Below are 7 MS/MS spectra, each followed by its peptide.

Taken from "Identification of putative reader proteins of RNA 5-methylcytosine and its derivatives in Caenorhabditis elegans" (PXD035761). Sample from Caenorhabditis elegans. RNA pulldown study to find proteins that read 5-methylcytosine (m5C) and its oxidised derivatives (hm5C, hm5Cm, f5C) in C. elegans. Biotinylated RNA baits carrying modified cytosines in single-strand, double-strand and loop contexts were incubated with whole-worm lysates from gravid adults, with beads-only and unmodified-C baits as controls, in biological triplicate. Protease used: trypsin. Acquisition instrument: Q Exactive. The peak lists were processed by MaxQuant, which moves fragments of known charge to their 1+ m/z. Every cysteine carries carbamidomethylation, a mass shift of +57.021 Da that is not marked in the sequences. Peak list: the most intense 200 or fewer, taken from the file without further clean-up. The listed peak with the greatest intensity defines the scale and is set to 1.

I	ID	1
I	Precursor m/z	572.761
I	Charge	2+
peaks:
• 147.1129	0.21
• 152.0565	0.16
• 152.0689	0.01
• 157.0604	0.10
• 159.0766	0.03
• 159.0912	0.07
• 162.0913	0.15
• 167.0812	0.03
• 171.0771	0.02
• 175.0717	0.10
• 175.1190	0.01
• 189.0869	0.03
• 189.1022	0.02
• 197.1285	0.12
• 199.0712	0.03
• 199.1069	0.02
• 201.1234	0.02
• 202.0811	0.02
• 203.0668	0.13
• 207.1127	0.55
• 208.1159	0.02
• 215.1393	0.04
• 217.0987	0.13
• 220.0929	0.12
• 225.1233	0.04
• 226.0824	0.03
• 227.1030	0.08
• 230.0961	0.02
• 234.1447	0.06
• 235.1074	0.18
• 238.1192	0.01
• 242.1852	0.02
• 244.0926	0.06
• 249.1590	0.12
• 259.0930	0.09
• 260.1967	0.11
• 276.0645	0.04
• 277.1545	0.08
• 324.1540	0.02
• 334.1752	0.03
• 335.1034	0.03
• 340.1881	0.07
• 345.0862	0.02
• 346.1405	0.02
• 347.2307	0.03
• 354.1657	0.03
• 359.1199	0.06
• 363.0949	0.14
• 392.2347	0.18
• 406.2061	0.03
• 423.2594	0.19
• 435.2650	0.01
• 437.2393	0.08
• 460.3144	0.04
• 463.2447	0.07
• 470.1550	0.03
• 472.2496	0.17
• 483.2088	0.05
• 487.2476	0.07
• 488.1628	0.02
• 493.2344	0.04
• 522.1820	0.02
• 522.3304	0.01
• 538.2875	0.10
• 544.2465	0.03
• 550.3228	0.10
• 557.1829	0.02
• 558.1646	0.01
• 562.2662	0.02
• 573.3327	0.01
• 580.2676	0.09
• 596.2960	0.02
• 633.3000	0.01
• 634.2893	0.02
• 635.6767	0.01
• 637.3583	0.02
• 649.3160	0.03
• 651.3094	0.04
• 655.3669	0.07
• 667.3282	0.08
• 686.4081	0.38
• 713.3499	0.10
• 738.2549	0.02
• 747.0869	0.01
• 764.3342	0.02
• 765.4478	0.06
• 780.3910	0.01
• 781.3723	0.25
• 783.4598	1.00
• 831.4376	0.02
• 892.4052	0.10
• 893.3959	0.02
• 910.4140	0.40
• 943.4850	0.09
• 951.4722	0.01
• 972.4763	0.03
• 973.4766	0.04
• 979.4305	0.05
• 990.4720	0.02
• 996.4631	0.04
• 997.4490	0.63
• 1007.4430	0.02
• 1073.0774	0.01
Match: FSENQ[Deamidated]DYLK (probable, 95%)
Peaks accounted for: 147.1129 y1 | 207.1127 a2 | 208.1159 a2 isotope | 217.0987 b2-H2O | 235.1074 b2 | 242.1852 y2-H2O | 260.1967 y2 | 346.1405 b3-H2O | 359.1199 internal-NQ[Deamidated]D | 423.2594 y3 | 488.1628 internal-ENQ[Deamidated]D | 522.1820 internal-NQ[Deamidated]DY | 538.2875 y4 | 649.3160 y5-H2O | 667.3282 y5 | 781.3723 y6 | 892.4052 y7-H2O | 893.3959 y7-NH3 | 910.4140 y7 | 979.4305 y8-H2O | 997.4490 y8

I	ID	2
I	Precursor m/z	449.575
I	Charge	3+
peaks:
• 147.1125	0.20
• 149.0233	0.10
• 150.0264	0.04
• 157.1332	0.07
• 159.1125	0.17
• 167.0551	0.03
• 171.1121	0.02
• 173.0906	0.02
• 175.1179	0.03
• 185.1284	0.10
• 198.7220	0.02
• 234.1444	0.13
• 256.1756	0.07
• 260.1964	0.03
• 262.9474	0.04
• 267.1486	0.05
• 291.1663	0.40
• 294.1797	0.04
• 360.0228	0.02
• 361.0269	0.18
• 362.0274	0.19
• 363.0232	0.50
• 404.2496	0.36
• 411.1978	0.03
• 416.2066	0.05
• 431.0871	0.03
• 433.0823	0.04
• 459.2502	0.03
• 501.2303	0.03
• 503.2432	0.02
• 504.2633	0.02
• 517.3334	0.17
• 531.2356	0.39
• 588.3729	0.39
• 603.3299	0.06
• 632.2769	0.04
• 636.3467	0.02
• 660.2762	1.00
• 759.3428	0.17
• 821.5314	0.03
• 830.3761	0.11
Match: RVCDEVAIIGSK (secure, 99%)
Peaks accounted for: 147.1125 y1 | 157.1332 internal-AI-CO | 171.1121 internal-VA | 185.1284 internal-AI | 234.1444 y2 | 256.1756 b2 | 291.1663 y3 | 404.2496 y4 | 416.2066 b3 | 517.3334 y5 | 531.2356 b4 | 588.3729 y6 | 632.2769 a5 | 660.2762 b5 | 759.3428 b6 | 830.3761 b7

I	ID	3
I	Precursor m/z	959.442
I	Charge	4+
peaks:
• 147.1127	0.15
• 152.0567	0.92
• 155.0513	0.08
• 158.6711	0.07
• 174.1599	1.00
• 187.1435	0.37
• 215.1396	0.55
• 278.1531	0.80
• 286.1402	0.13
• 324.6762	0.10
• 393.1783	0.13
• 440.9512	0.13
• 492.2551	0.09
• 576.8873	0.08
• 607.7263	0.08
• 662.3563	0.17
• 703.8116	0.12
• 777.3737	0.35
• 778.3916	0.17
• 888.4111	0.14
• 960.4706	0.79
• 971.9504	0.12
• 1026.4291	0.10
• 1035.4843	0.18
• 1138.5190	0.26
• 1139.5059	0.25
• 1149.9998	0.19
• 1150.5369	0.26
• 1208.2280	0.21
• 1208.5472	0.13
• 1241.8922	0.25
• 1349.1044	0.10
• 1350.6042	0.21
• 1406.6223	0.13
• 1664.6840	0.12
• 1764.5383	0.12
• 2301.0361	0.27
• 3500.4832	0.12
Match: ITDDLEAHQDPSTLTEQEEQRVCYAQN[Deamidated]AVVDMK (probable, 85%)
Peaks accounted for: 147.1127 y1 | 187.1435 a2 | 215.1396 b2 | 278.1531 y2 | 286.1402 internal-PST | 393.1783 y3 | 492.2551 y4 | 662.3563 y6 | 703.8116 b13-NH3++ | 777.3737 y7 | 888.4111 y8-NH3 | 1138.5190 b10 | 1149.9998 y19++ | 1349.1044 y23++ | 1406.6223 y24++

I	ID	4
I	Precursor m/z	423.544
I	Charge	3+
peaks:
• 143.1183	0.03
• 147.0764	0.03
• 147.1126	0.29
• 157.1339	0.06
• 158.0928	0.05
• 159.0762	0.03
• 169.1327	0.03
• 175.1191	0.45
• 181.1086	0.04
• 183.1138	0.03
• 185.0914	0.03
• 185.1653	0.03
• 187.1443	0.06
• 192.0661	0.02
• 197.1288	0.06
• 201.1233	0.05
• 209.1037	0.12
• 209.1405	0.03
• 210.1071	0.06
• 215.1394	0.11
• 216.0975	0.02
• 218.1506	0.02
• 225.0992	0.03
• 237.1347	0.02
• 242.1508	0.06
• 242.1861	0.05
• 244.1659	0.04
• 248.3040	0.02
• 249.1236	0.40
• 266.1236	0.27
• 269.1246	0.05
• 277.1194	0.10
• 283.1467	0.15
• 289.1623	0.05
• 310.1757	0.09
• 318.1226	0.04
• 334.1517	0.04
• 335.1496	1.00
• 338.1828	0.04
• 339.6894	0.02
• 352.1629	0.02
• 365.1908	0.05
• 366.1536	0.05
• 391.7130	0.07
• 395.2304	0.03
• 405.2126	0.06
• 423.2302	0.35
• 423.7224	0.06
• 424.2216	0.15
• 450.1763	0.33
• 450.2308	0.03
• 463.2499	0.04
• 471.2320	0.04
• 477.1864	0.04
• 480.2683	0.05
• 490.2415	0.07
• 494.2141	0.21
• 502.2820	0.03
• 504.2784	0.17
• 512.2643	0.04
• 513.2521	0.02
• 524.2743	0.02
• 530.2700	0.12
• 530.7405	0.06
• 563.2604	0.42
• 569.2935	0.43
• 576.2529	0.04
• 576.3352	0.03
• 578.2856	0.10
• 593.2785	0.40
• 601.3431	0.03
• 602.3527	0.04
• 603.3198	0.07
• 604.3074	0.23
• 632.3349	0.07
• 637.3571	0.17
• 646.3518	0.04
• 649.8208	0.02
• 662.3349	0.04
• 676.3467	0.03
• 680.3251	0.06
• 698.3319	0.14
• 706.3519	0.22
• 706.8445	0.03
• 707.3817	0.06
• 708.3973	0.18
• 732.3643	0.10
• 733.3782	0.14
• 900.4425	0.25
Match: NNHQVLIN[Deamidated]CR (secure, 99%)
Peaks accounted for: 158.0928 y1-NH3 | 175.1191 y1 | 318.1226 y2-NH3 | 335.1496 y2 | 365.1908 internal-HQV | 366.1536 b3 | 450.1763 y3 | 477.1864 b4-NH3 | 494.2141 b4 | 563.2604 y4 | 576.2529 b5-NH3 | 593.2785 b5 | 676.3467 y5

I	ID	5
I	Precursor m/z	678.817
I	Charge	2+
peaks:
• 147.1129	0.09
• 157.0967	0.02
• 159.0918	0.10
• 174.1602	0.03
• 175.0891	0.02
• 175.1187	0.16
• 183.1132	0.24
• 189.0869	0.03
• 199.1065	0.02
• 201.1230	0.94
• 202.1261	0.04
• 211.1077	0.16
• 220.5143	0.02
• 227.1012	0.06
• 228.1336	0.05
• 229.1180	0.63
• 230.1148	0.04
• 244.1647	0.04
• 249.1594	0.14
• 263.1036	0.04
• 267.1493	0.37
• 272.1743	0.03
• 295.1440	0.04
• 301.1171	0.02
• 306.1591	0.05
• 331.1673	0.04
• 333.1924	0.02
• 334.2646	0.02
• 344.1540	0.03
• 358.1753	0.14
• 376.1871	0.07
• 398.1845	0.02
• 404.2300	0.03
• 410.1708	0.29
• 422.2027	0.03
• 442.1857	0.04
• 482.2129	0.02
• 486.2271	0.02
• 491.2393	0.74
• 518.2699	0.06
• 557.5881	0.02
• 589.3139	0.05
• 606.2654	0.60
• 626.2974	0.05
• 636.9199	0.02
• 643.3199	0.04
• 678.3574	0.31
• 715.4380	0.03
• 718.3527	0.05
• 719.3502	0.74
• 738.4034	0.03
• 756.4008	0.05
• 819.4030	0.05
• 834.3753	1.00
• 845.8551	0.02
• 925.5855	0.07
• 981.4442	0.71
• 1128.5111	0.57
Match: EVFFDLN[Deamidated]GQMR (secure, 99%)
Peaks accounted for: 175.1187 y1 | 201.1230 a2 | 202.1261 a2 isotope | 211.1077 b2-H2O | 229.1180 b2 | 263.1036 internal-FD | 267.1493 internal-FF-CO | 295.1440 internal-FF | 306.1591 y2 | 358.1753 b3-H2O | 376.1871 b3 | 410.1708 internal-FFD | 491.2393 y4 | 606.2654 y5 | 719.3502 y6 | 834.3753 y7 | 981.4442 y8 | 1128.5111 y9

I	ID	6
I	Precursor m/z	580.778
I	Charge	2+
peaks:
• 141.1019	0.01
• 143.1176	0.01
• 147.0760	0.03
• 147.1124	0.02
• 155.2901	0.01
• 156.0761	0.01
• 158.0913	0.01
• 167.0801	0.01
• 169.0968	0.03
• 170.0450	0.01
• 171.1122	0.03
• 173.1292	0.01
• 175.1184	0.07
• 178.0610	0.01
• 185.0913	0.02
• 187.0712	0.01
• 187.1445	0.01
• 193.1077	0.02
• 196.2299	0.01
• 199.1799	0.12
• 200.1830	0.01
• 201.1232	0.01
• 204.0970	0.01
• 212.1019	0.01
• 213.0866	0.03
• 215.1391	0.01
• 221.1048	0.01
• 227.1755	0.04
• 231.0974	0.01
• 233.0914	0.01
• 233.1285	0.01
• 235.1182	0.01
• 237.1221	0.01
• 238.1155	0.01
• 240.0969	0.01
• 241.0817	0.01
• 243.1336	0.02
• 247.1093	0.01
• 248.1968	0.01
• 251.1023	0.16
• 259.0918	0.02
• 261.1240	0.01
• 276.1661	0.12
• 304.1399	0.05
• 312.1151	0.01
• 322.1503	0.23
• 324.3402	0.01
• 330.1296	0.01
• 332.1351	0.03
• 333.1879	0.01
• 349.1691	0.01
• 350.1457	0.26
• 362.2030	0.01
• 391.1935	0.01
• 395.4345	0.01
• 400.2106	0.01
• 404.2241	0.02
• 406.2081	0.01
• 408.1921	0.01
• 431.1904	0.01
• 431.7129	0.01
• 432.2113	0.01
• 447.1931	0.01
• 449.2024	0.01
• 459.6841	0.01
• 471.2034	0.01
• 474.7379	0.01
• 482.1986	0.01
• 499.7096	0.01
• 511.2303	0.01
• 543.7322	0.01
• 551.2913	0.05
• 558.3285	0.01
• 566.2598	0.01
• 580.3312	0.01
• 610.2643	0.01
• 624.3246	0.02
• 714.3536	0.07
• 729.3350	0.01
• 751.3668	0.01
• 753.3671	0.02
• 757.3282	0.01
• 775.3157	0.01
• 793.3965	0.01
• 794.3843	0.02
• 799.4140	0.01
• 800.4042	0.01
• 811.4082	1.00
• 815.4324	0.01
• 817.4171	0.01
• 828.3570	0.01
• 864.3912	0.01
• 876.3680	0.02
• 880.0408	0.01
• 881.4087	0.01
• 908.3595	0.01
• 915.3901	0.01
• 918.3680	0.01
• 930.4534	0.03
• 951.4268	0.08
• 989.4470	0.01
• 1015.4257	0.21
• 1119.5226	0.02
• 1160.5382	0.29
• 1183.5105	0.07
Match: [Delta:H(2)C(2)]-EGHPYFASAR (probable, 85%)
Peaks accounted for: 158.0913 y1-NH3 | 175.1184 y1 | 185.0913 a2 | 213.0866 b2 | 233.1285 internal-PY-CO | 235.1182 internal-HP | 261.1240 internal-PY | 322.1503 a3 | 332.1351 b3-H2O | 333.1879 y3 | 349.1691 y6-NH3++ | 350.1457 b3 | 404.2241 y4 | 406.2081 y7++ | 408.1921 internal-PYF | 447.1931 b4 | 474.7379 y8++ | 551.2913 y5 | 566.2598 internal-PYFAS | 610.2643 b5 | 714.3536 y6 | 729.3350 a6 | 757.3282 b6 | 793.3965 y7-H2O | 794.3843 y7-NH3 | 811.4082 y7 | 915.3901 b8 | 930.4534 y8-H2O | 1160.5382 precursor

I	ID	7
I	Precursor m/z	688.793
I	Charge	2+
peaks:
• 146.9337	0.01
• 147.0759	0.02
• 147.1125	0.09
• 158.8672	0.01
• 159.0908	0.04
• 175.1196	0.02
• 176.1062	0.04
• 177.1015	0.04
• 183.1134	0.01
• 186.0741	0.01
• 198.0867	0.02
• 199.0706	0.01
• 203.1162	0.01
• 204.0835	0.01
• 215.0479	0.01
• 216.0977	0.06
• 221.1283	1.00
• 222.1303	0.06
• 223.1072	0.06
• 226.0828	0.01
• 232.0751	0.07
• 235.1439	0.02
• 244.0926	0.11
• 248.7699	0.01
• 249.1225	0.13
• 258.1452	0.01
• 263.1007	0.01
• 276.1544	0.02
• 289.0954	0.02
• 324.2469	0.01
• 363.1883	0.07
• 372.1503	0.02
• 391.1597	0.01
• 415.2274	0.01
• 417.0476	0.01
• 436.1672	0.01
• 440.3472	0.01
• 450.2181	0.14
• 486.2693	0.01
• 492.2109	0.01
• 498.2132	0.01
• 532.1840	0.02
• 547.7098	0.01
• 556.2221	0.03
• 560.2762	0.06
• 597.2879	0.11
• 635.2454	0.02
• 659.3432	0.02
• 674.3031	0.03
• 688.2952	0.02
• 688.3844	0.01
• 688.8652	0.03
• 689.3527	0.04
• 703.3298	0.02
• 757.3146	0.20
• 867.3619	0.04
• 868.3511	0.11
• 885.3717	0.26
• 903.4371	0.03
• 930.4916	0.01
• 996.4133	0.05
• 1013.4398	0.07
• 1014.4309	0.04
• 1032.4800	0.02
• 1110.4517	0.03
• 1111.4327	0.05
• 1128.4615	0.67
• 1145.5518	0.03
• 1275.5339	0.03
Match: TFN[Deamidated]QQCFSSEK (probable, 85%) or TFNQ[Deamidated]QCFSSEK (outside chance, 10%)
Peaks accounted for (top candidate): 147.1125 y1 | 216.0977 internal-N[Deamidated]Q-CO | 221.1283 a2 | 222.1303 a2 isotope | 244.0926 internal-N[Deamidated]Q | 249.1225 b2 | 258.1452 y2-H2O | 263.1007 internal-FN[Deamidated] | 276.1544 y2 | 289.0954 internal-QC | 363.1883 y3 | 372.1503 internal-N[Deamidated]QQ | 391.1597 internal-FN[Deamidated]Q | 436.1672 internal-QCF | 450.2181 y4 | 492.2109 b4 | 498.2132 y8-H2O++ | 532.1840 internal-N[Deamidated]QQC | 556.2221 y9-NH3++ | 597.2879 y5 | 757.3146 y6 | 867.3619 y7-H2O | 868.3511 y7-NH3 | 885.3717 y7 | 996.4133 y8-NH3 | 1013.4398 y8 | 1110.4517 y9-H2O | 1111.4327 y9-NH3 | 1128.4615 y9 | 1275.5339 y10